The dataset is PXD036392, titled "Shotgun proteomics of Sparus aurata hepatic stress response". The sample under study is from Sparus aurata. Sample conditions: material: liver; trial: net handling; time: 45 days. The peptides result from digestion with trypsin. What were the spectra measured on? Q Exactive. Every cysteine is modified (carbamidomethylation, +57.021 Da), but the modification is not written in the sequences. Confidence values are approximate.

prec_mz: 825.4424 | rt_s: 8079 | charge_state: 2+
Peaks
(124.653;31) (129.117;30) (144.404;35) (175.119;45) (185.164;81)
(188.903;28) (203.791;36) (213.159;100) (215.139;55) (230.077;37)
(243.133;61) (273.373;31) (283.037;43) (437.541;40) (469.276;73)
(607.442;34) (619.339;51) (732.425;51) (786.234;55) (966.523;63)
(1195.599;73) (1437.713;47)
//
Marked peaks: 175.119 y1 +R | 619.339 y5 | 732.425 y6 +L | 966.523 y8 +SF | 1195.599 y10 +ND | 1437.713 y12 +LE | 213.159 b2 +VL | 185.164 a2 | 215.139 int(LT) | 230.077 int(ND) | 243.133 int(LE)
Possible identities: {"VLLENDSFLTELTR": "very likely"}
Modifications: none
Theoretical neutral mass: 1648.8672 Da
Share of listed intensity explained: 60%
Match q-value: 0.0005
Protein's organism: Sparus aurata
Order not shown by the fragments: V1-L2, L3-E4, N5-D6, S7-F8, T10-T13